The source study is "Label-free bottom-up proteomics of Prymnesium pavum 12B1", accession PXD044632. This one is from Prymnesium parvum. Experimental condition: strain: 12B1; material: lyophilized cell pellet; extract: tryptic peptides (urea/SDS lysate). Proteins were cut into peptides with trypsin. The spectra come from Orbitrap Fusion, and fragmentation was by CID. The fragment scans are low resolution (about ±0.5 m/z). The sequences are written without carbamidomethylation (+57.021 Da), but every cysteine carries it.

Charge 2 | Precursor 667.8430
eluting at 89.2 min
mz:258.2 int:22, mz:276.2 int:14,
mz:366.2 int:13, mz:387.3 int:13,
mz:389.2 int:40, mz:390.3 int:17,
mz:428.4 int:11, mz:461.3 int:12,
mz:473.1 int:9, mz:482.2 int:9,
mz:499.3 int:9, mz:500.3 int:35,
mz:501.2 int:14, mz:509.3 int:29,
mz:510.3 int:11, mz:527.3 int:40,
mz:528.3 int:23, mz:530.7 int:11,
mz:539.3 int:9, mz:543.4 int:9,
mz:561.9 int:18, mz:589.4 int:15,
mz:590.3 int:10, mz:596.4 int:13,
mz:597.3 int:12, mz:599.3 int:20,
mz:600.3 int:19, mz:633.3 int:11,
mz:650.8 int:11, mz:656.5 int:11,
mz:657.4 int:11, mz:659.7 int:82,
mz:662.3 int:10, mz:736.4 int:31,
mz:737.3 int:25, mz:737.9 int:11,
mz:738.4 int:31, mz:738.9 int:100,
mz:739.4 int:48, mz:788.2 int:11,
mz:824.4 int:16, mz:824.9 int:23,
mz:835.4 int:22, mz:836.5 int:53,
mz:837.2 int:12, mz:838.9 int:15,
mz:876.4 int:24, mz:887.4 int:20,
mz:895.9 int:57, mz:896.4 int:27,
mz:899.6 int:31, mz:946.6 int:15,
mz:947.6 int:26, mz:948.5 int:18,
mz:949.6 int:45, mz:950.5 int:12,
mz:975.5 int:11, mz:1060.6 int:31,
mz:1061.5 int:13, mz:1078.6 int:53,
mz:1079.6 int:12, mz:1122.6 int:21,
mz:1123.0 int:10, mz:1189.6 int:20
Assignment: SGIELVM(+15.99)EAIEK
Match probability: 99%
Modified residues: oxidation on M7; Calculated monoisotopic mass: 1333.6799 Da; Error: -6.3 ppm; Share of listed intensity explained: 28%; Bond coverage: 7 of 11; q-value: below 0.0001; Protein match: phosphopyruvate hydratase (AB1Y20_018070, A0AB34JN10); Organism: Prymnesium parvum
Peaks accounted for: y2 at 276.2; y3 at 389.2; y5 at 589.4; y6 at 736.4; y7 at 835.4; y8 at 948.5; y9 2+ at 539.3; b3 at 258.2; b4 at 387.3; b5 at 500.3; b6 at 599.3; b9 at 946.6; y9-NH3 at 1060.6; b5-H2O at 482.2; precursor-NH3 2+ at 659.7; b5 isotope at 501.2; y9-NH3 isotope at 1061.5